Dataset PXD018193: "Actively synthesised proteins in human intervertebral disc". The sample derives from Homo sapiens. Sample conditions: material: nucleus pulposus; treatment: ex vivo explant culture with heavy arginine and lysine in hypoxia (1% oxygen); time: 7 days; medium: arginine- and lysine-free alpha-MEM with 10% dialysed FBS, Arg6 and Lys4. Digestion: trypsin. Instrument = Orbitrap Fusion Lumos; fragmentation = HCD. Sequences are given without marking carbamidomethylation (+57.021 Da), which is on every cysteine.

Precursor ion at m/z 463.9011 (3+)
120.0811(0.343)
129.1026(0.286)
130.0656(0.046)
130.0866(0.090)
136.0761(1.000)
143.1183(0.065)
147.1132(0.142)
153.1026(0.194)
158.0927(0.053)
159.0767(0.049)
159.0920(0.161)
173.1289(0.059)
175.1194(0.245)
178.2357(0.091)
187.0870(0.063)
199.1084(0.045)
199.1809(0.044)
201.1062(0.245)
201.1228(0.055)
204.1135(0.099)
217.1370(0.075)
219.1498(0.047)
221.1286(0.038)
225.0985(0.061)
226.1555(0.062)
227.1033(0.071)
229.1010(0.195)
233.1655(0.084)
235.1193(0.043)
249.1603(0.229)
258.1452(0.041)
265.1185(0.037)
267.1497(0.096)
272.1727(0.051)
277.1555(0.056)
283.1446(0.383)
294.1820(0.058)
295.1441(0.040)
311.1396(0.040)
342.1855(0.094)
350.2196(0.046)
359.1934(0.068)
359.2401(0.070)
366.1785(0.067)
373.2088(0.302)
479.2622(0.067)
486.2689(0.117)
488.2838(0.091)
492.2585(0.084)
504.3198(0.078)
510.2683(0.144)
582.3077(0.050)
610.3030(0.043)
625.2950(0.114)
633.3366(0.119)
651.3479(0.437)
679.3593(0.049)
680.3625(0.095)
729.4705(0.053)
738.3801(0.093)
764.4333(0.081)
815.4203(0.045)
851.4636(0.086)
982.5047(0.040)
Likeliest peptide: YFPMLLN[Deamidated]HPEK (99%)
Modified residues: deamidation on N7; Precursor mass error: +1.2 ppm; Bonds covered: 8 of 10; From protein: UDP-GlcNAc:betaGal beta-1,3-N-acetylglucosaminyltransferase 7 (B3GNT7, Q8NFL0); Location: 119-129; Measured neutral mass: 1388.681 Da; Residues the ladder does not order: Y1-F2, P9-E10
Annotated peaks: 147.1132 [y1+ +K] | 373.2088 [y3+ +PE] | 510.2683 [y4+ +H] | 625.2950 [y5+ +N[Deamidated]] | 738.3801 [y6+ +L] | 851.4636 [y7+ +L] | 982.5047 [y8+ +M] | 311.1396 [b2+ +YF] | 129.1026 [y1-H2O+] | 130.0866 [y1-NH3+] | 258.1452 [y2-H2O+] | 492.2585 [y4-H2O+] | 283.1446 [a2+] | 342.1855 [internal PML] | 366.1785 [internal LN[Deamidated]H] | 479.2622 [internal LLN[Deamidated]H] | 120.0811 [imm F] | 136.0761 [imm Y]